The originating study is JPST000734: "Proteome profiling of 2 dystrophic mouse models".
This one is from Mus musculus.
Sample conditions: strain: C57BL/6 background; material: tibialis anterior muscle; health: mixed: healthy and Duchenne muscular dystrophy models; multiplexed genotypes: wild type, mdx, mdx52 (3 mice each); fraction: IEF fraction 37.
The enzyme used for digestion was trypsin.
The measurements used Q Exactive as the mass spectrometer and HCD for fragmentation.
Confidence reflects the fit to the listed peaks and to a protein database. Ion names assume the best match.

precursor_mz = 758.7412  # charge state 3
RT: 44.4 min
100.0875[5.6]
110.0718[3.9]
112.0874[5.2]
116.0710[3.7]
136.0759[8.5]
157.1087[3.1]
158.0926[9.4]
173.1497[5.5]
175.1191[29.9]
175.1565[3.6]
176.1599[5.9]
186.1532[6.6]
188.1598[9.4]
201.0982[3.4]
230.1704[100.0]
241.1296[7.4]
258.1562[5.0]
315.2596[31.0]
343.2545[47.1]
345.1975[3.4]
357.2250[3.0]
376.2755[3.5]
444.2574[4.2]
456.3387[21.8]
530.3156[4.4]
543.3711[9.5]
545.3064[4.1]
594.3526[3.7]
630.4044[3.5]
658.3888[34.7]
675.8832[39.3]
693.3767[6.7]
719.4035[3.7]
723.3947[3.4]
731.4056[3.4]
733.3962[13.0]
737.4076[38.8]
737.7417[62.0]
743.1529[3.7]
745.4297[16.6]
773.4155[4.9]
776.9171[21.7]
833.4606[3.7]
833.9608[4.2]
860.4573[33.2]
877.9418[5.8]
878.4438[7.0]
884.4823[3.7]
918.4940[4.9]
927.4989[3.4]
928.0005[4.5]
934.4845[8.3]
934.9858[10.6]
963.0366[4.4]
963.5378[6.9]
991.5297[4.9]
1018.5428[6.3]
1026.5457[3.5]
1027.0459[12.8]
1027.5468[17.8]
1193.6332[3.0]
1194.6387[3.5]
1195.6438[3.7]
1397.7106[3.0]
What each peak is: 175.1191 [y1 +R]; 343.2545 [b1 +(tmt)-I]; 456.3387 [b2 +L]; 543.3711 [b3 +S]; 630.4044 [b4 +S]; 745.4297 [b5 +D]; 860.4573 [b6 +D]; 719.4035 [b9²⁺ +YGK(tmt)]; 776.9171 [b10²⁺ +D]; 833.4606 [b11²⁺ +L]; 927.4989 [b13²⁺ +TS]; 157.1087 [y1-H2O]; 158.0926 [y1-NH3]; 258.1562 [y2-CH4SO]; 357.2250 [y3-CH4SO]; 444.2574 [y4-CH4SO]; 545.3064 [y5-CH4SO]; 658.3888 [y6-CH4SO]; 773.4155 [y7-CH4SO]; 918.4940 [b13-H2O²⁺]; 315.2596 [a1]; 737.4076 [precursor-CH4SO³⁺]; 530.3156 [internal GK(tmt)D]; 693.3767 [internal DYGK(tmt)]; 112.0874 [Imm-R-NH3]; 136.0759 [Imm-Y]; 230.1704 [cleaved tag]; 737.7417 [precursor-CH4SO³⁺+i]; 833.9608 [b11²⁺+i]; 928.0005 [b13²⁺+i]
Leading candidate: (tmt)-ILSSDDYGK(tmt)DLTSVM(ox)R
How sure: confident
Modified residues: a TMT 6/10/11-plex tag on the N-terminus, a TMT 6/10/11-plex tag on K9 and oxidation on M15; Explained intensity: 70%; Backbone bonds with an ion: 11 of 15; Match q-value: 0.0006; Species: Mus musculus